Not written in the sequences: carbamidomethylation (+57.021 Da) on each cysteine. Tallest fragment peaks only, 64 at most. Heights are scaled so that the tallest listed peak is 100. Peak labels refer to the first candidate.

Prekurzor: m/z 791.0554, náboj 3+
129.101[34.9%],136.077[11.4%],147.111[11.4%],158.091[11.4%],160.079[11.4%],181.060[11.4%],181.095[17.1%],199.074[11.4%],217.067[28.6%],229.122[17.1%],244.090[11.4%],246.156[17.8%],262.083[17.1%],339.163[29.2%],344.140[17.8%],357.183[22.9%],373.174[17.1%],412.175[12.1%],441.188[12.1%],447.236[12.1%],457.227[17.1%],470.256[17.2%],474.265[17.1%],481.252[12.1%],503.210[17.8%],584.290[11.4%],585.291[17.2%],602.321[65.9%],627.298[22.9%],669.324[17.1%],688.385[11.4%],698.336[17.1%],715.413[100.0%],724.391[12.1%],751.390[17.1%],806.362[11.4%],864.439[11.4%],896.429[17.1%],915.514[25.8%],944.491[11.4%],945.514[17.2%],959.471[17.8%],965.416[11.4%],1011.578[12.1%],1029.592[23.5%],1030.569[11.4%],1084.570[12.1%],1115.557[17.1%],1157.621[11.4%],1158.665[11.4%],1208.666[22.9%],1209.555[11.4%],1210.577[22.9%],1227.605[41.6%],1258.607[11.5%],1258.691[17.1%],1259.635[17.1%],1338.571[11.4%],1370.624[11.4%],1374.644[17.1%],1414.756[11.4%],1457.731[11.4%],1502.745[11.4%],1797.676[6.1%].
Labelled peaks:
246.156  y2 +AR
474.265  y4 +DI
602.321  y5 +Q
715.413  y6 +L
915.514  y8 +SI
1157.621  y11 +GAN
1258.691  y12 +T
751.390  y14(2+) +QD
262.083  b2 +M(+15.99)N
158.091  y1-NH3
229.122  y4-NH3(2+)
585.291  y5-NH3
1011.578  y9-H2O
470.256  internal ILQD
Best hit: M(+15.99)NGPTQPKQDTGANSILQDIAR
Est. probability: 0.90
Alternatives: -
Theoretical neutral mass: 2370.1598 Da
Mass error: -6.5 ppm
Share of listed intensity explained: 31%
Bond coverage: 9 of 21

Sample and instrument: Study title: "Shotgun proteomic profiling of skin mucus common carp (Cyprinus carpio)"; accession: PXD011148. Sample from Cyprinus carpio. Recorded for this sample: material: skin mucus; treatment: Ichthyophthirius multifiliis exposure by cohabitation; time: 9 days post-exposure; group: exposed 9 days. Digestion of the proteins employed trypsin. Note that the instrument was TripleTOF 5600.